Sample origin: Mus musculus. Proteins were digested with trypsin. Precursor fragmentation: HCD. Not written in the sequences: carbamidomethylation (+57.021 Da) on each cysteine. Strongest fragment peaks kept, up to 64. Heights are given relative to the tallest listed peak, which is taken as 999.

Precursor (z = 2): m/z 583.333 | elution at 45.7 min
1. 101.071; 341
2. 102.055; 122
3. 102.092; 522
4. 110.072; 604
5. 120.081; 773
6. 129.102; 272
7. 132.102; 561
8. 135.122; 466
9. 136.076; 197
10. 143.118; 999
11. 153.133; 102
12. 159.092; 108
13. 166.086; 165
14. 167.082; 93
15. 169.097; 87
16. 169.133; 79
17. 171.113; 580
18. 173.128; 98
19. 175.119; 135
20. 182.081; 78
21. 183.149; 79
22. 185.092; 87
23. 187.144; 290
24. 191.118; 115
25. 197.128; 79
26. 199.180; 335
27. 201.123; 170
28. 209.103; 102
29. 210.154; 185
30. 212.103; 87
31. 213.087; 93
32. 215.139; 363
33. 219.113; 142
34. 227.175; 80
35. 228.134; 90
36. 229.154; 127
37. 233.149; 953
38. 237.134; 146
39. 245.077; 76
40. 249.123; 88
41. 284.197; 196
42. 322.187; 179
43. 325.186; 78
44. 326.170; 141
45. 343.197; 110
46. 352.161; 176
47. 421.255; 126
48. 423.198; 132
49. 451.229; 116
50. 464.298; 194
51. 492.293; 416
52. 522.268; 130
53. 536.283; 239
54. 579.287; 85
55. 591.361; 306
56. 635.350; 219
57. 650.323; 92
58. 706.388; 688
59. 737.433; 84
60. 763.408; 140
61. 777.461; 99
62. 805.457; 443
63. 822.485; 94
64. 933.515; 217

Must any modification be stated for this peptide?
No, nothing to report.

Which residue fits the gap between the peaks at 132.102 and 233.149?
Difference 101.047, in line with threonine (T) (residue mass 101.048).

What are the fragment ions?
101.071,immonium Q
110.072,immonium H
132.102,y1+
143.118,a2+
171.113,b2+
209.103,int(AH)
215.139,y2-H2O+
228.134,int(VQ)
233.149,y2+
237.134,int(HV)
284.197,b3+
322.187,int(LAH)
343.197,y3-H2O+
352.161,int(HVD)
421.255,int(VLAH)
423.198,int(AHVD)
451.229,int(HVDV)
464.298,a5+
492.293,b5+
591.361,b6+
706.388,b7+
777.461,a8+
805.457,b8+
933.515,b9+

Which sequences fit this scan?
AVLAHVDVQTL
Confidence: 98%
Also possible: nothing close